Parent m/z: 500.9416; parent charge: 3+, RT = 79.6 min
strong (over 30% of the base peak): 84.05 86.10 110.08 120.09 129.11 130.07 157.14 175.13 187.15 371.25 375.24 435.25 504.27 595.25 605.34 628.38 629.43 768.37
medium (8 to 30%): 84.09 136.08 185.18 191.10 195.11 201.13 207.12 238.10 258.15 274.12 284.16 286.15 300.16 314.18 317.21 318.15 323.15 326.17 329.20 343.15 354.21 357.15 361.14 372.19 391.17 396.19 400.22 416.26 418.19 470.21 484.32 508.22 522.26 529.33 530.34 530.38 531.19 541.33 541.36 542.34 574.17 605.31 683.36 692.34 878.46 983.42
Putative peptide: GANAKWIEGSLNLK
Match probability: 0.80
Competing matches: NEILEMNKLIQR 0.10
The fragments do not clearly separate these candidates.
Measured neutral mass: 1499.803 Da
Fragment matches (best match): imm L/I 86.10; b6+ 628.38; b2+ 129.11; b7++ 371.25; b6+ isotope 629.43; b10++ 508.22; b4+ 314.18; y3-NH3+ 357.15

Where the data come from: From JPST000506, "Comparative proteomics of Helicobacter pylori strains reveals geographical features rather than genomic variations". Sample details: organism: Helicobacter pylori. Cleavage enzyme: trypsin. Expect fragment mass errors of up to 0.5 m/z.